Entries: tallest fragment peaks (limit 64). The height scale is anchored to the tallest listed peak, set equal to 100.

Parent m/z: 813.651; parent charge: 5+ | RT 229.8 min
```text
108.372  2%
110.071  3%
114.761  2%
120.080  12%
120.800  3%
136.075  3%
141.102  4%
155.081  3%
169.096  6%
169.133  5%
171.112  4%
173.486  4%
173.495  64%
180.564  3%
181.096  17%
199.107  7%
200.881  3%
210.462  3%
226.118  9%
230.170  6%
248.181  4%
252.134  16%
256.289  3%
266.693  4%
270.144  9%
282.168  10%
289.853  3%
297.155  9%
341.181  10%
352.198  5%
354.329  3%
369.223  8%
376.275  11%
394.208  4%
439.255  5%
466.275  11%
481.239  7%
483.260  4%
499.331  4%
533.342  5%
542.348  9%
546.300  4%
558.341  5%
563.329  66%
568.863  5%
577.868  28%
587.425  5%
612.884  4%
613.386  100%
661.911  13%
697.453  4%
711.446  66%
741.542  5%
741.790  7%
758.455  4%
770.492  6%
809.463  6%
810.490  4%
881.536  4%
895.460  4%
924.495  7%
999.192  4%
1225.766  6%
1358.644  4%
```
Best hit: (+229.16)-K(+229.16)PAAGLSAAPVPTAAAAPSPAGAPLLDFGNDFVPPPPR
Assignment confidence: 0.90
Modified residues: a TMT 6/10/11-plex tag on the N-terminus and a TMT 6/10/11-plex tag on K1
Chemical formula: C182[13C]8H297N45[15N]2O51
Monoisotopic mass: 4063.2301 Da
Explained intensity: 73%
Cleavages seen: 13 of 37
Assigned peaks:
y3	369.223
y4	466.275
y5	563.329
y5^2+	282.168
y7	809.463
y8	924.495
b1	587.425
b7^2+	542.348
b8^2+	577.868
b9	1225.766
b9^2+	613.386
b10^2+	661.911
b11^2+	711.446
b13^2+	810.490
b15^2+	881.536
y3-17	352.198
y5-17	546.300
b7-18^2+	533.342
b8-18^2+	568.863
int(PA-28)	141.102
int(PA)	169.096
int(GL)	171.112
int(PT-18)	181.096
int(PT)	199.107
int(PAG)	226.118
int(PTA-18)	252.134
int(PTA)	270.144
int(PAAG)	297.155
int(PTAA)	341.181
int(PAGAP)	394.208
int(PLLD)	439.255
int(PSPAGA)	481.239
F immonium	120.080
whole tag	230.170

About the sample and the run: The analysed material came from Sus scrofa domesticus. Sample details: strain: Large White; material: myocardial tissue. Proteins were digested with trypsin. Fragmentation by HCD; spectra measured on Orbitrap Fusion.